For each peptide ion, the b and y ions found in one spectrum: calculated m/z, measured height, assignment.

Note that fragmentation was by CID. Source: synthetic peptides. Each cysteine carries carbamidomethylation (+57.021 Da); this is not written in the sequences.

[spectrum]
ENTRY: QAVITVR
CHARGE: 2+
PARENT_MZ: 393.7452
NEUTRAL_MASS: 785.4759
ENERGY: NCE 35
│ mz │ height │ label │
│ 375.235 │ 1.00 │ y3 │
│ 488.319 │ 0.29 │ y4 │
│ 274.187 │ 0.13 │ y2 │
│ 587.388 │ 0.13 │ y5 │
│ 175.119 │ 0.12 │ y1 │
│ 294.197 │ 0.10 │ y5(2+) │
│ 299.171 │ 0.07 │ b3 │
│ 200.103 │ 0.06 │ b2 │
│ 244.663 │ 0.02 │ y4(2+) │
│ 412.255 │ 0.01 │ b4 │
│ 329.716 │ 0.01 │ y6(2+) │
│ 658.425 │ 0.01 │ y6 │
│ 612.372 │ 0.01 │ b6 │
│ 513.303 │ 0.01 │ b5 │

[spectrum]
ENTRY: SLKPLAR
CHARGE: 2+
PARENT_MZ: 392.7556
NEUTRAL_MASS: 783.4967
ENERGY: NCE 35
│ mz │ height │ label │
│ 456.293 │ 1.00 │ y4 │
│ 292.698 │ 0.34 │ y5(2+) │
│ 584.388 │ 0.19 │ y5 │
│ 201.123 │ 0.04 │ b2 │
│ 175.119 │ 0.03 │ y1 │
│ 349.240 │ 0.03 │ y6(2+) │
│ 610.392 │ 0.03 │ b6 │
│ 329.218 │ 0.02 │ b3 │
│ 359.240 │ 0.02 │ y3 │
│ 228.650 │ 0.01 │ y4(2+) │
│ 539.355 │ 0.01 │ b5 │
│ 246.156 │ 0.01 │ y2 │
│ 305.700 │ 0.01 │ b6(2+) │
│ 426.271 │ 0.01 │ b4 │
│ 270.181 │ 0.01 │ b5(2+) │
│ 697.472 │ 0.01 │ y6 │

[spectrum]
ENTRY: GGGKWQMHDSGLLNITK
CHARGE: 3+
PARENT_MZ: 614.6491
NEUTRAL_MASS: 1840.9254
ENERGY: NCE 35
│ mz │ height │ label │
│ 499.219 │ 1.00 │ b9(2+) │
│ 771.890 │ 0.94 │ y13(2+) │
│ 960.536 │ 0.82 │ y9 │
│ 741.351 │ 0.81 │ b14(2+) │
│ 845.509 │ 0.68 │ y8 │
│ 549.301 │ 0.55 │ y10(2+) │
│ 797.893 │ 0.53 │ b15(2+) │
│ 441.706 │ 0.52 │ b8(2+) │
│ 758.477 │ 0.39 │ y7 │
│ 745.345 │ 0.38 │ b7 │
│ 848.417 │ 0.36 │ b16(2+) │
│ 684.330 │ 0.30 │ b13(2+) │
│ 588.372 │ 0.26 │ y5 │
│ 542.735 │ 0.19 │ b10(2+) │
│ 248.160 │ 0.18 │ y2 │
│ 571.246 │ 0.15 │ b11(2+) │
│ 627.788 │ 0.14 │ b12(2+) │
│ 486.246 │ 0.13 │ b5 │
│ 701.456 │ 0.11 │ y6 │
│ 475.287 │ 0.10 │ y4 │
│ 361.245 │ 0.10 │ y3 │
│ 1097.595 │ 0.09 │ y10 │
│ 864.448 │ 0.08 │ y15(2+) │
│ 678.851 │ 0.08 │ y12(2+) │
│ 300.167 │ 0.07 │ b4 │
│ 882.404 │ 0.05 │ b8 │
│ 835.938 │ 0.04 │ y14(2+) │
│ 1254.568 │ 0.03 │ b12 │
│ 373.176 │ 0.03 │ b7(2+) │
│ 997.431 │ 0.03 │ b9 │
│ 1228.635 │ 0.03 │ y11 │
│ 351.231 │ 0.02 │ y6(2+) │
│ 423.258 │ 0.02 │ y8(2+) │
│ 1367.652 │ 0.02 │ b13 │
│ 1084.463 │ 0.01 │ b10 │
│ 1141.484 │ 0.01 │ b11 │
│ 181.126 │ 0.01 │ y3(2+) │
│ 307.656 │ 0.01 │ b6(2+) │
│ 238.147 │ 0.01 │ y4(2+) │
│ 1481.695 │ 0.01 │ b14 │
│ 614.305 │ 0.01 │ b6 │
│ 1356.694 │ 0.01 │ y12 │
│ 614.821 │ 0.01 │ y11(2+) │

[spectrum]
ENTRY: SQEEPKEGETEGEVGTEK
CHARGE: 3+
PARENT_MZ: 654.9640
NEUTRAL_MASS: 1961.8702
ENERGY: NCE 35
│ mz │ height │ label │
│ 874.397 │ 1.00 │ y16(2+) │
│ 719.357 │ 0.32 │ y7 │
│ 745.354 │ 0.23 │ y14(2+) │
│ 622.768 │ 0.22 │ b11(2+) │
│ 216.098 │ 0.10 │ b2 │
│ 474.183 │ 0.10 │ b4 │
│ 475.227 │ 0.09 │ y9(2+) │
│ 809.876 │ 0.09 │ y15(2+) │
│ 434.225 │ 0.08 │ y4 │
│ 848.400 │ 0.08 │ y8 │
│ 765.334 │ 0.08 │ b14(2+) │
│ 533.293 │ 0.07 │ y5 │
│ 558.246 │ 0.06 │ b10(2+) │
│ 1014.437 │ 0.06 │ b9 │
│ 715.799 │ 0.05 │ b13(2+) │
│ 345.140 │ 0.05 │ b3 │
│ 949.447 │ 0.04 │ y9 │
│ 507.722 │ 0.03 │ b9(2+) │
│ 662.336 │ 0.03 │ y6 │
│ 793.844 │ 0.02 │ b15(2+) │
│ 377.203 │ 0.02 │ y3 │
│ 908.890 │ 0.02 │ b17(2+) │
│ 828.373 │ 0.02 │ b7 │
│ 1115.485 │ 0.02 │ b10 │
│ 844.368 │ 0.01 │ b16(2+) │
│ 696.828 │ 0.01 │ y13(2+) │
│ 424.703 │ 0.01 │ y8(2+) │
│ 571.236 │ 0.01 │ b5 │
│ 885.395 │ 0.01 │ b8 │
│ 276.155 │ 0.01 │ y2 │
│ 539.749 │ 0.01 │ y10(2+) │
│ 699.331 │ 0.01 │ b6 │
│ 568.259 │ 0.01 │ y11(2+) │
│ 1135.511 │ 0.01 │ y11 │
│ 1244.528 │ 0.01 │ b11 │
│ 443.201 │ 0.01 │ b8(2+) │
│ 1264.554 │ 0.01 │ y12 │
│ 632.781 │ 0.01 │ y12(2+) │
│ 1078.490 │ 0.01 │ y10 │
│ 360.182 │ 0.01 │ y7(2+) │
│ 414.690 │ 0.01 │ b7(2+) │
│ 1301.549 │ 0.01 │ b12 │
│ 938.426 │ 0.01 │ y17(2+) │
│ 1430.592 │ 0.01 │ b13 │
│ 350.169 │ 0.01 │ b6(2+) │
│ 267.150 │ 0.01 │ y5(2+) │
│ 1586.682 │ 0.01 │ b15 │
│ 189.105 │ 0.01 │ y3(2+) │

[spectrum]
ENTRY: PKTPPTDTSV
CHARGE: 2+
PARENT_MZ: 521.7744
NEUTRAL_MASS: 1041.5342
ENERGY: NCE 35
│ mz │ height │ label │
│ 716.346 │ 1.00 │ y7 │
│ 463.235 │ 0.84 │ b9(2+) │
│ 737.383 │ 0.82 │ b7 │
│ 817.394 │ 0.75 │ y8 │
│ 226.155 │ 0.54 │ b2 │
│ 327.203 │ 0.43 │ b3 │
│ 619.293 │ 0.36 │ y6 │
│ 838.430 │ 0.31 │ b8 │
│ 306.166 │ 0.22 │ y3 │
│ 205.118 │ 0.20 │ y2 │
│ 419.719 │ 0.19 │ b8(2+) │
│ 925.463 │ 0.16 │ b9 │
│ 622.356 │ 0.13 │ b6 │
│ 424.255 │ 0.10 │ b4 │
│ 945.489 │ 0.09 │ y9 │
│ 369.195 │ 0.09 │ b7(2+) │
│ 421.193 │ 0.04 │ y4 │
│ 261.158 │ 0.01 │ b5(2+) │

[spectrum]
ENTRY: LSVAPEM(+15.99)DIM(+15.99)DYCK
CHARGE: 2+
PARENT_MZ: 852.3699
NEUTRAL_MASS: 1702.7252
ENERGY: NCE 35
│ mz │ height │ label │
│ 667.259 │ 1.00 │ y10(2+) │
│ 1333.511 │ 0.95 │ y10 │
│ 702.778 │ 0.73 │ y11(2+) │
│ 752.312 │ 0.13 │ y12(2+) │
│ 1404.548 │ 0.11 │ y11 │
│ 371.229 │ 0.08 │ b4 │
│ 732.269 │ 0.07 │ y5 │
│ 1234.533 │ 0.07 │ b11 │
│ 585.234 │ 0.07 │ y4 │
│ 1107.416 │ 0.06 │ y8 │
│ 470.207 │ 0.06 │ y3 │
│ 960.380 │ 0.05 │ y7 │
│ 795.828 │ 0.05 │ y13(2+) │
│ 300.192 │ 0.03 │ b3 │
│ 1236.458 │ 0.03 │ y9 │
│ 1397.596 │ 0.03 │ b12 │
│ 1119.506 │ 0.03 │ b10 │
│ 307.143 │ 0.03 │ y2 │
│ 1557.627 │ 0.03 │ b13 │
│ 744.360 │ 0.03 │ b7 │
│ 845.353 │ 0.03 │ y6 │
│ 972.471 │ 0.02 │ b9 │
│ 597.324 │ 0.01 │ b6 │
│ 859.387 │ 0.01 │ b8 │
│ 554.211 │ 0.01 │ y8(2+) │
│ 1503.616 │ 0.01 │ y12 │
│ 468.282 │ 0.01 │ b5 │
│ 1590.648 │ 0.01 │ y13 │

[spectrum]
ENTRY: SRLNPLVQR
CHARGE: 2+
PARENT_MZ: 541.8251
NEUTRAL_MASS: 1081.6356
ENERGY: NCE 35
│ mz │ height │ label │
│ 612.383 │ 1.00 │ y5 │
│ 839.510 │ 0.61 │ y7 │
│ 780.473 │ 0.53 │ b7 │
│ 726.426 │ 0.44 │ y6 │
│ 471.267 │ 0.40 │ b4 │
│ 908.531 │ 0.40 │ b8 │
│ 681.404 │ 0.35 │ b6 │
│ 175.119 │ 0.26 │ y1 │
│ 244.140 │ 0.17 │ b2 │
│ 402.246 │ 0.14 │ y3 │
│ 303.178 │ 0.13 │ y2 │
│ 515.330 │ 0.12 │ y4 │
│ 498.309 │ 0.09 │ y8(2+) │
│ 341.206 │ 0.09 │ b6(2+) │
│ 284.664 │ 0.07 │ b5(2+) │
│ 390.740 │ 0.06 │ b7(2+) │
│ 306.695 │ 0.05 │ y5(2+) │
│ 357.224 │ 0.04 │ b3 │
│ 568.320 │ 0.03 │ b5 │
│ 420.259 │ 0.01 │ y7(2+) │
│ 236.137 │ 0.01 │ b4(2+) │
│ 363.716 │ 0.01 │ y6(2+) │
│ 258.169 │ 0.01 │ y4(2+) │
│ 995.611 │ 0.01 │ y8 │

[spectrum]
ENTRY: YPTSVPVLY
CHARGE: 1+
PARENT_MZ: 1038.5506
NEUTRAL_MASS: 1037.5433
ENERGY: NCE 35
│ mz │ height │ label │
│ 491.286 │ 1.00 │ y4 │
│ 548.271 │ 0.58 │ b5 │
│ 857.477 │ 0.39 │ b8 │
│ 744.393 │ 0.19 │ b7 │
│ 590.355 │ 0.07 │ y5 │
│ 362.171 │ 0.06 │ b3 │
│ 875.487 │ 0.06 │ y8 │
│ 295.165 │ 0.05 │ y2 │
│ 449.203 │ 0.03 │ b4 │
│ 645.324 │ 0.03 │ b6 │
│ 778.435 │ 0.01 │ y7 │
│ 677.387 │ 0.01 │ y6 │
│ 394.234 │ 0.01 │ y3 │

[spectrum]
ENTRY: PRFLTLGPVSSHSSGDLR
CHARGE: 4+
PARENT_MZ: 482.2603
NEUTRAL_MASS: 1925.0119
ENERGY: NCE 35
│ mz │ height │ label │
│ 571.283 │ 1.00 │ y11(2+) │
│ 381.191 │ 0.65 │ y11(3+) │
│ 400.199 │ 0.55 │ y12(3+) │
│ 599.794 │ 0.47 │ y12(2+) │
│ 393.237 │ 0.24 │ b7(2+) │
│ 473.223 │ 0.22 │ y9(2+) │
│ 728.445 │ 0.20 │ b6 │
│ 785.467 │ 0.20 │ b7 │
│ 288.203 │ 0.19 │ y2 │
│ 656.336 │ 0.16 │ y13(2+) │
│ 437.893 │ 0.16 │ y13(3+) │
│ 615.361 │ 0.13 │ b5 │
│ 522.757 │ 0.12 │ y10(2+) │
│ 547.283 │ 0.12 │ y5 │
│ 364.726 │ 0.11 │ b6(2+) │
│ 308.184 │ 0.07 │ b5(2+) │
│ 514.314 │ 0.06 │ b4 │
│ 403.230 │ 0.05 │ y3 │
│ 471.576 │ 0.05 │ y14(3+) │
│ 491.298 │ 0.04 │ b9(2+) │
│ 429.707 │ 0.03 │ y8(2+) │
│ 254.161 │ 0.03 │ b2 │
│ 460.251 │ 0.03 │ y4 │
│ 460.586 │ 0.03 │ b13(3+) │
│ 534.814 │ 0.03 │ b10(2+) │
│ 584.641 │ 0.03 │ b17(3+) │
│ 634.315 │ 0.02 │ y6 │
│ 431.575 │ 0.02 │ b12(3+) │
│ 706.860 │ 0.02 │ y14(2+) │
│ 386.191 │ 0.02 │ y7(2+) │
│ 348.840 │ 0.02 │ y10(3+) │
│ 441.763 │ 0.02 │ b8(2+) │
│ 610.327 │ 0.01 │ y17(3+) │
│ 509.270 │ 0.01 │ y15(3+) │
│ 257.660 │ 0.01 │ b4(2+) │
│ 257.796 │ 0.01 │ y7(3+) │
│ 771.374 │ 0.01 │ y7 │
│ 201.118 │ 0.01 │ b3(2+) │
│ 175.119 │ 0.01 │ y1 │
│ 558.293 │ 0.01 │ y16(3+) │
│ 508.604 │ 0.01 │ b15(3+) │
│ 690.375 │ 0.01 │ b13(2+) │
│ 762.402 │ 0.01 │ b15(2+) │
│ 763.402 │ 0.01 │ y15(2+) │
│ 489.597 │ 0.01 │ b14(3+) │
│ 858.406 │ 0.01 │ y8 │
│ 945.438 │ 0.01 │ y9 │
│ 202.119 │ 0.01 │ y3(2+) │
│ 274.145 │ 0.01 │ y5(2+) │
│ 819.915 │ 0.01 │ b16(2+) │
│ 876.457 │ 0.01 │ b17(2+) │

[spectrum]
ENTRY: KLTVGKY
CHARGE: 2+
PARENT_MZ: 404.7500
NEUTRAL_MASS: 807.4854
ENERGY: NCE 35
│ mz │ height │ label │
│ 567.314 │ 1.00 │ y5 │
│ 680.398 │ 0.90 │ y6 │
│ 627.419 │ 0.78 │ b6 │
│ 182.081 │ 0.42 │ y1 │
│ 367.198 │ 0.19 │ y3 │
│ 499.324 │ 0.17 │ b5 │
│ 242.186 │ 0.16 │ b2 │
│ 466.266 │ 0.13 │ y4 │
│ 442.302 │ 0.11 │ b4 │
│ 314.213 │ 0.09 │ b6(2+) │
│ 343.234 │ 0.05 │ b3 │
│ 310.176 │ 0.04 │ y2 │
│ 340.703 │ 0.01 │ y6(2+) │
│ 284.160 │ 0.01 │ y5(2+) │

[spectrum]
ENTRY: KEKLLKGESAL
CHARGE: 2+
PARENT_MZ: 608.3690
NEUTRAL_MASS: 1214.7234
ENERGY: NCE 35
│ mz │ height │ label │
│ 542.822 │ 1.00 │ b10(2+) │
│ 740.503 │ 0.28 │ b6 │
│ 958.593 │ 0.26 │ y9 │
│ 717.414 │ 0.24 │ y7 │
│ 830.498 │ 0.23 │ y8 │
│ 1087.636 │ 0.22 │ y10 │
│ 507.303 │ 0.17 │ b9(2+) │
│ 544.322 │ 0.15 │ y10(2+) │
│ 499.324 │ 0.14 │ b4 │
│ 926.567 │ 0.11 │ b8 │
│ 386.240 │ 0.08 │ b3 │
│ 463.787 │ 0.08 │ b8(2+) │
│ 479.800 │ 0.07 │ y9(2+) │
│ 612.408 │ 0.07 │ b5 │
│ 258.145 │ 0.07 │ b2 │
│ 476.235 │ 0.06 │ y5 │
│ 1013.599 │ 0.02 │ b9 │
│ 290.171 │ 0.02 │ y3 │
│ 797.524 │ 0.02 │ b7 │
│ 203.139 │ 0.02 │ y2 │
│ 1084.636 │ 0.01 │ b10 │
│ 399.266 │ 0.01 │ b7(2+) │
│ 604.330 │ 0.01 │ y6 │
│ 419.214 │ 0.01 │ y4 │
│ 359.211 │ 0.01 │ y7(2+) │
│ 415.753 │ 0.01 │ y8(2+) │
│ 306.708 │ 0.01 │ b5(2+) │

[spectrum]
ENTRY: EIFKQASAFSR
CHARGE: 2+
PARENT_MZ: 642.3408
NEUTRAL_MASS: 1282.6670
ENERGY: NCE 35
│ mz │ height │ label │
│ 766.384 │ 1.00 │ y7 │
│ 521.277 │ 0.48 │ y9(2+) │
│ 567.289 │ 0.28 │ y5 │
│ 894.479 │ 0.21 │ y8 │
│ 447.743 │ 0.17 │ y8(2+) │
│ 1041.548 │ 0.13 │ y9 │
│ 577.819 │ 0.12 │ y10(2+) │
│ 480.257 │ 0.09 │ y4 │
│ 409.219 │ 0.06 │ y3 │
│ 243.134 │ 0.04 │ b2 │
│ 638.326 │ 0.04 │ y6 │
│ 262.151 │ 0.03 │ y2 │
│ 717.393 │ 0.03 │ b6 │
│ 390.202 │ 0.03 │ b3 │
│ 518.297 │ 0.03 │ b4 │
│ 875.462 │ 0.01 │ b8 │
│ 1022.531 │ 0.01 │ b9 │
│ 1109.563 │ 0.01 │ b10 │
│ 804.425 │ 0.01 │ b7 │
│ 646.356 │ 0.01 │ b5 │
│ 555.285 │ 0.01 │ b10(2+) │
│ 359.200 │ 0.01 │ b6(2+) │
│ 383.696 │ 0.01 │ y7(2+) │
│ 438.235 │ 0.01 │ b8(2+) │
│ 284.148 │ 0.01 │ y5(2+) │

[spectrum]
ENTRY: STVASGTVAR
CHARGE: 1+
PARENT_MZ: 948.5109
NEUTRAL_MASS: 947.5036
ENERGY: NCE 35
│ mz │ height │ label │
│ 503.246 │ 1.00 │ b6 │
│ 503.294 │ 1.00 │ y5 │
│ 760.431 │ 0.78 │ y8 │
│ 661.363 │ 0.70 │ y7 │
│ 446.225 │ 0.53 │ b5 │
│ 446.272 │ 0.53 │ y4 │
│ 345.224 │ 0.50 │ y3 │
│ 590.326 │ 0.49 │ y6 │
│ 604.294 │ 0.48 │ b7 │
│ 359.193 │ 0.27 │ b4 │
│ 861.479 │ 0.26 │ y9 │
│ 703.362 │ 0.25 │ b8 │
│ 774.399 │ 0.15 │ b9 │
│ 288.155 │ 0.06 │ b3 │

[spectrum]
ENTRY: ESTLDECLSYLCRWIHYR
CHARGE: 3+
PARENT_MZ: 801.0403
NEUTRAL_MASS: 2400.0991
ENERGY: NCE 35
│ mz │ height │ label │
│ 985.954 │ 1.00 │ y14(2+) │
│ 928.440 │ 0.64 │ y13(2+) │
│ 863.919 │ 0.41 │ y12(2+) │
│ 727.362 │ 0.31 │ y10(2+) │
│ 783.904 │ 0.23 │ y11(2+) │
│ 1042.496 │ 0.23 │ y15(2+) │
│ 1093.020 │ 0.20 │ y16(2+) │
│ 683.846 │ 0.20 │ y9(2+) │
│ 602.314 │ 0.16 │ y8(2+) │
│ 546.241 │ 0.09 │ b5 │
│ 475.241 │ 0.08 │ y3 │
│ 774.405 │ 0.06 │ y5 │
│ 930.506 │ 0.04 │ y6 │
│ 963.940 │ 0.04 │ b15(2+) │
│ 588.325 │ 0.04 │ y4 │
│ 1203.620 │ 0.03 │ y8 │
│ 1035.430 │ 0.03 │ b9 │
│ 1090.536 │ 0.02 │ y7 │
│ 465.756 │ 0.02 │ y6(2+) │
│ 1453.716 │ 0.02 │ y10 │
│ 675.283 │ 0.02 │ b6 │
│ 1114.001 │ 0.02 │ b17(2+) │
│ 318.130 │ 0.02 │ b3 │
│ 338.182 │ 0.01 │ y2 │
│ 814.358 │ 0.01 │ b13(2+) │
│ 835.314 │ 0.01 │ b7 │
│ 431.214 │ 0.01 │ b4 │
│ 1136.536 │ 0.01 │ y17(2+) │
│ 1198.493 │ 0.01 │ b10 │
│ 907.398 │ 0.01 │ b14(2+) │
│ 238.124 │ 0.01 │ y3(2+) │
│ 1471.608 │ 0.01 │ b12 │
│ 1311.577 │ 0.01 │ b11 │